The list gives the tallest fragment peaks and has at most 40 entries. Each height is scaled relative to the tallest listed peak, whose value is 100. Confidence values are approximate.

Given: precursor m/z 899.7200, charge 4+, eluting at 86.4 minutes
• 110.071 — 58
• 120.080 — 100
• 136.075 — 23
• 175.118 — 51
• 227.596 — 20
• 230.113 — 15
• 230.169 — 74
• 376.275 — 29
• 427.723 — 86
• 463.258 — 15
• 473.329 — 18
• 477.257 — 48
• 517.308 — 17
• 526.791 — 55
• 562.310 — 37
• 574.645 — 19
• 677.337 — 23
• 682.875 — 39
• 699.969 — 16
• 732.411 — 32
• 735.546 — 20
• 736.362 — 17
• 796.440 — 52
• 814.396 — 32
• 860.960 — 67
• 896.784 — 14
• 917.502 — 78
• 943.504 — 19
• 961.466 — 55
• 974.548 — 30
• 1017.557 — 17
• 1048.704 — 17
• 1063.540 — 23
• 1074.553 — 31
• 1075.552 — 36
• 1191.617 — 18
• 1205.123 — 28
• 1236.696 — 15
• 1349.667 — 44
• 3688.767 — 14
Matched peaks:
- 175.118: y1 +R
- 517.308: y5
- 677.337: y6 +C(cam)
- 814.396: y7 +H
- 961.466: y8 +F
- 1074.553: y9 +I
- 682.875: b8(2+)
- 732.411: b9(2+) +V
- 796.440: b10(2+) +Q
- 860.960: b11(2+) +E
- 917.502: b12(2+) +L
- 1017.557: b14(2+) +LS
- 1205.123: b17(2+) +C(cam)TN
- 110.071: imm H
- 120.080: imm F
- 230.169: whole tag
- 1075.552: y9 13C
Best candidate: (tmt)-DFAISK(tmt)EDVQELLSC(cam)TNIIFHC(cam)AATVR, 99%
Formula: C152[13C]8H257N39[15N]2O48S2 | Precursor mass error: -2.0 ppm | Protein: Fatty acyl-CoA reductase 2 (Far2, Q7TNT2) | Location: 90-116 | Neutral mass: 3594.851 Da

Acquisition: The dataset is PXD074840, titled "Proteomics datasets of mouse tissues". Species of origin: Mus musculus. Sample details: strain: C57BL/6N; sex: male and female mixed in TMT set. Cleaved with trypsin. The fragmentation method was HCD, and the measurements were made on Orbitrap Exploris 240.